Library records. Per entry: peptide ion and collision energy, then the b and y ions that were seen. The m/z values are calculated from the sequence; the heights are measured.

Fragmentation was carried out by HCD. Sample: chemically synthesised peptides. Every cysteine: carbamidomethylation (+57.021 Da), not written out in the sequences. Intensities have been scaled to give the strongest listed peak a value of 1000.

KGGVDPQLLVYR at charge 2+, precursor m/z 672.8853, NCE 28
175.1190:78 <y_1>
186.1237:61 <b_2>
243.1452:17 <b_3>
338.1823:68 <y_2>
342.2136:121 <b_4>
398.2216:9 <b_8²⁺>
437.2507:65 <y_3>
444.7687:50 <y_7²⁺>
454.7636:9 <b_9²⁺>
457.2405:1000 <b_5>
502.2822:14 <y_8²⁺>
504.2979:7 <b_10²⁺>
550.3348:60 <y_4>
554.2933:4 <b_6>
585.8295:2 <b_11²⁺>
608.8379:16 <y_11²⁺>
663.4188:37 <y_5>
682.3519:16 <b_7>
791.4774:16 <y_6>
795.4359:27 <b_8>
888.5302:983 <y_7>
908.5200:32 <b_9>
1003.5571:146 <y_8>
1007.5884:33 <b_10>
1102.6255:15 <y_9>
1159.6470:57 <y_10>
1170.6517:23 <b_11>
1216.6685:210 <y_11>

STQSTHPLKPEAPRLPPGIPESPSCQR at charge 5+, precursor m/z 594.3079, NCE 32
175.1190:56 <y_1>
189.0870:172 <b_2>
275.6237:12 <y_4²⁺>
303.1775:42 <y_2>
317.1456:21 <b_3>
324.1501:615 <y_5²⁺>
367.6661:177 <y_6²⁺>
404.1776:16 <b_4>
463.2082:142 <y_3>
480.7138:964 <y_8²⁺>
550.2402:361 <y_4>
580.9846:44 <b_16³⁺>
614.2930:50 <y_11²⁺>
632.3427:353 <b_18³⁺>
642.2842:98 <b_6>
647.2930:1000 <y_5>
670.0374:148 <b_19³⁺>
734.3250:771 <y_6>
745.4025:25 <b_21³⁺>
765.9048:18 <b_14²⁺>
776.0827:26 <y_21³⁺>
822.4468:28 <b_15²⁺>
852.4210:31 <b_8>
855.4516:35 <y_23³⁺>
863.3676:255 <y_7>
948.0103:874 <b_18²⁺>
960.4203:293 <y_8>
980.5160:63 <b_9>
994.5046:33 <y_18²⁺>
1004.5524:234 <b_19²⁺>

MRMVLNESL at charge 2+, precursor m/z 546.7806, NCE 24
132.1019:398 <y_1>
219.1339:587 <y_2>
348.1765:48 <y_3>
373.1960:82 <b_6²⁺>
437.7173:302 <b_7²⁺>
462.2195:52 <y_4>
481.2333:198 <b_8²⁺>
518.2578:252 <b_4>
631.3419:377 <b_5>
745.3848:340 <b_6>
874.4274:1000 <b_7>
961.4594:398 <b_8>

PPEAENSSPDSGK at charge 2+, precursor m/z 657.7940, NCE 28
147.1128:70 <y_1>
195.1128:36 <b_2>
204.1343:102 <y_2>
291.1663:469 <y_3>
324.1554:59 <b_3>
395.1925:38 <b_4>
406.1932:12 <y_4>
503.2460:206 <y_5>
524.2351:73 <b_5>
560.7413:12 <y_11²⁺>
590.2780:60 <y_6>
609.2676:1000 <y_12²⁺>
638.2780:36 <b_6>
677.3101:60 <y_7>
725.3101:35 <b_7>
791.3530:97 <y_8>
812.3421:139 <b_8>
920.3956:49 <y_9>
991.4327:119 <y_10>
1024.4218:353 <b_10>
1111.4539:50 <b_11>
1120.4753:86 <y_11>
1168.4753:33 <b_12>
1217.5281:134 <y_12>

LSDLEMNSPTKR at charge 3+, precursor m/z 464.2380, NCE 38
175.1190:575 <y_1>
201.1234:1000 <b_2>
251.1608:49 <y_4²⁺>
294.6768:48 <y_5²⁺>
303.2139:89 <y_2>
316.1503:295 <b_3>
351.6983:32 <y_6²⁺>
404.2616:84 <y_3>
417.2185:117 <y_7²⁺>
429.2344:9 <b_4>
481.7398:63 <y_8²⁺>
501.3144:657 <y_4>
538.2819:49 <y_9²⁺>
588.3464:582 <y_5>
595.7953:19 <y_10²⁺>
702.3893:878 <y_6>
833.4298:902 <y_7>
962.4724:546 <y_8>
1075.5564:68 <y_9>

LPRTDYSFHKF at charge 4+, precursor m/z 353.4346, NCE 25
166.0863:139 <y_1>
216.1237:28 <y_3²⁺>
289.6579:38 <y_4²⁺>
294.1812:83 <y_2>
333.1739:58 <y_5²⁺>
373.1857:17 <b_9³⁺>
400.8647:17 <y_9³⁺>
414.7056:125 <y_6²⁺>
431.2401:153 <y_3>
433.2156:1000 <y_10³⁺>
578.3085:112 <y_4>
600.7935:17 <y_9²⁺>
665.3406:108 <y_5>
828.4039:14 <y_6>

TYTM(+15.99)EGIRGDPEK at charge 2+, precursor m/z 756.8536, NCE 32
147.1128:204 <y_1>
265.1183:181 <b_2>
276.1554:86 <y_2>
366.1660:61 <b_3>
373.2082:1000 <y_3>
545.2566:26 <y_5>
624.7981:210 <y_11²⁺>
701.3577:28 <y_6>
706.3297:52 <y_12²⁺>
871.4632:145 <y_8>
1000.5058:110 <y_9>
1140.4990:559 <b_10>
1147.5413:48 <y_10>
1248.5889:103 <y_11>
1366.5944:52 <b_12>

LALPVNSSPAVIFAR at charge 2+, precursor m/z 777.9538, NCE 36
175.1190:206 <y_1>
185.1284:593 <b_2>
246.1561:54 <y_2>
298.2125:51 <b_3>
387.2371:50 <y_7²⁺>
393.2245:133 <y_3>
395.2653:25 <b_4>
430.7531:7 <y_8²⁺>
494.3337:7 <b_5>
506.3085:149 <y_4>
605.3770:59 <y_5>
629.3511:57 <y_12²⁺>
676.4141:65 <y_6>
685.8932:14 <y_13²⁺>
773.4669:1000 <y_7>
860.4988:396 <y_8>
947.5309:473 <y_9>
1061.5739:988 <y_10>
1160.6422:287 <y_11>
1257.6949:643 <y_12>
1370.7791:13 <y_13>
1441.8162:4 <y_14>

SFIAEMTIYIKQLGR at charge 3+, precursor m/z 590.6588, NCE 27
175.1190:12 <y_1>
232.1404:11 <y_2>
235.1077:339 <b_2>
345.2245:13 <y_3>
348.1918:102 <b_3>
419.2289:20 <b_4>
439.2664:24 <y_7²⁺>
473.2831:33 <y_4>
495.8084:25 <y_8²⁺>
546.3322:49 <y_9²⁺>
548.2715:6 <b_5>
601.3780:51 <y_5>
611.8525:141 <y_10²⁺>
676.3738:334 <y_11²⁺>
711.8923:1000 <y_12²⁺>
714.4621:45 <y_6>
768.4343:840 <y_13²⁺>
841.9686:12 <y_14²⁺>
877.5254:104 <y_7>
990.6095:27 <y_8>
1091.6571:33 <y_9>
1222.6976:5 <y_10>

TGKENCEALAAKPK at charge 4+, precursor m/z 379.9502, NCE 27
147.1128:45 <y_1>
159.0764:40 <b_2>
222.1525:38 <y_4²⁺>
244.1656:479 <y_2>
257.6710:112 <y_5²⁺>
265.6321:59 <b_5²⁺>
287.1714:24 <b_3>
314.2130:120 <y_6²⁺>
329.8479:55 <y_9³⁺>
345.6474:73 <b_6²⁺>
349.7316:84 <y_7²⁺>
372.2605:139 <y_3>
410.1687:125 <b_7²⁺>
414.2529:45 <y_8²⁺>
416.2140:55 <b_4>
443.2976:465 <y_4>
445.6873:109 <b_8²⁺>
472.5819:185 <y_13³⁺>
494.2682:68 <y_9²⁺>
514.3348:1000 <y_5>
530.2569:43 <b_5>
615.8110:26 <y_11²⁺>
627.4188:308 <y_6>
690.2875:35 <b_6>
698.4559:120 <y_7>
819.3301:21 <b_7>
890.3672:77 <b_8>

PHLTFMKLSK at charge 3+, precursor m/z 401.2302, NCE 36
147.1128:365 <y_1>
234.1448:601 <y_2>
235.1190:1000 <b_2>
347.2289:421 <y_3>
348.2030:124 <b_3>
427.7439:19 <y_7²⁺>
449.2507:118 <b_4>
475.3239:234 <y_4>
596.3191:22 <b_5>
606.3643:135 <y_5>
753.4327:72 <y_6>
854.4804:105 <y_7>
855.4545:22 <b_7>
967.5645:22 <y_8>

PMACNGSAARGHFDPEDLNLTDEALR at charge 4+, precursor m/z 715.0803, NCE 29
175.1190:142 <y_1>
229.1005:114 <b_2>
288.2030:34 <y_2>
300.1376:55 <b_3>
352.6823:32 <y_6²⁺>
359.2401:93 <y_3>
409.2243:42 <y_7²⁺>
460.1683:24 <b_4>
466.2458:22 <y_8²⁺>
488.2827:218 <y_4>
491.5435:218 <b_14³⁺>
537.2344:21 <b_11²⁺>
566.9086:100 <b_16³⁺>
603.3097:489 <y_5>
605.2509:799 <b_17³⁺>
605.7639:69 <b_12²⁺>
642.9456:79 <b_18³⁺>
679.2980:94 <b_13²⁺>
680.9599:393 <b_19³⁺>
693.3490:189 <y_12²⁺>
704.3574:1000 <y_6>
718.6545:70 <b_20³⁺>
736.8115:575 <b_14²⁺>
752.3371:31 <b_21³⁺>
785.3379:56 <b_15²⁺>
817.4414:347 <y_7>
849.8592:84 <b_16²⁺>
907.3727:458 <b_17²⁺>
931.4843:316 <y_8>
963.9147:182 <b_18²⁺>
1020.9362:233 <b_19²⁺>
1044.5684:43 <y_9>
1159.5953:63 <y_10>
1472.6157:31 <b_14>

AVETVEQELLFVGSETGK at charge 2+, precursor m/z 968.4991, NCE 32
147.1128:64 <y_1>
171.1128:436 <b_2>
204.1343:162 <y_2>
300.1554:227 <b_3>
305.1819:300 <y_3>
401.2031:340 <b_4>
434.2245:94 <y_4>
500.2715:81 <b_5>
521.2566:212 <y_5>
578.2780:1000 <y_6>
629.3141:76 <b_6>
677.3464:467 <y_7>
718.8670:898 <y_13²⁺>
757.3727:69 <b_7>
824.4149:629 <y_8>
886.4153:132 <b_8>
937.4989:443 <y_9>
1050.5830:279 <y_10>
1179.6256:183 <y_11>
1307.6842:127 <y_12>
1436.7268:447 <y_13>
1535.7952:40 <y_14>
1636.8429:41 <y_15>

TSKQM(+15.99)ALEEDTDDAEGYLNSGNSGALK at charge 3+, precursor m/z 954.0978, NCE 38
147.1128:311 <y_1>
189.0870:203 <b_2>
260.1969:328 <y_2>
317.1819:81 <b_3>
331.2340:152 <y_3>
332.1602:73 <b_6²⁺>
388.2554:414 <y_4>
445.2405:184 <b_4>
475.2875:445 <y_5>
575.2582:71 <b_10²⁺>
589.3304:200 <y_6>
592.2759:179 <b_5>
646.3519:486 <y_7>
663.3130:223 <b_6>
733.3839:694 <y_8>
776.3971:171 <b_7>
847.4268:1000 <y_9>
905.4397:150 <b_8>
960.5109:597 <y_10>
1034.4823:89 <b_9>
1123.5742:116 <y_11>
1149.5093:60 <b_10>
1180.5957:354 <y_12>
1309.6383:118 <y_13>